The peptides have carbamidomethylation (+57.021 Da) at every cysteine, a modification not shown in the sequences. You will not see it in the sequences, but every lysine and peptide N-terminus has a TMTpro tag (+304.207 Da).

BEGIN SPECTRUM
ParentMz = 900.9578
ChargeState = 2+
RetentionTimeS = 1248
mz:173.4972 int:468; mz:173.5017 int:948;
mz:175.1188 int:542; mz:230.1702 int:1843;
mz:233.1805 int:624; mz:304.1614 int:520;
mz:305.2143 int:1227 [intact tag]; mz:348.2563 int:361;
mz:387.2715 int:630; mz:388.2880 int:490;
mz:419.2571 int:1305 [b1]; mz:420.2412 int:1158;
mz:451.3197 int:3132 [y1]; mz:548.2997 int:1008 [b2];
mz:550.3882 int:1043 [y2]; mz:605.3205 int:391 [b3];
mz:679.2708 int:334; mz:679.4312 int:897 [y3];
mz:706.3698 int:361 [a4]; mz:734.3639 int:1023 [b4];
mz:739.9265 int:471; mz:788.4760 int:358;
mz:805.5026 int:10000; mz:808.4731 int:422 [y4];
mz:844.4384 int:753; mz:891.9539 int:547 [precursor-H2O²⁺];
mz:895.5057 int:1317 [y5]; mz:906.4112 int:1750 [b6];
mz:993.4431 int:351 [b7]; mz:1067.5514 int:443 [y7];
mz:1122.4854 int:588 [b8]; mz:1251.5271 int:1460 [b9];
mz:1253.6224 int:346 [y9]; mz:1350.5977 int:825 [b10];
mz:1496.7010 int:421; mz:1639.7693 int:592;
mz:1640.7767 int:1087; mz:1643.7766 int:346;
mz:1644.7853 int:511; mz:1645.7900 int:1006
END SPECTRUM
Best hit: NEGEGDSEEVK
How sure: 0.99
Elemental formula: C62[13C]14H123N15[15N]4O30 | Calculated monoisotopic mass: 1799.9034 Da | Error: -1.3 ppm | Intensity explained: 44% | Bonds covered: 9 of 10 | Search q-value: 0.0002 | Organism: Rattus norvegicus | Measured neutral mass: 1799.901 Da | Stretches of unproven order: G5-D6

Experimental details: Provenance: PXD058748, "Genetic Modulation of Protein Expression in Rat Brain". Organism(s): Rattus norvegicus. Sample details: material: whole brain. Enzyme used for proteolysis: trypsin. Fragmentation was carried out by HCD, with Orbitrap Fusion as the instrument.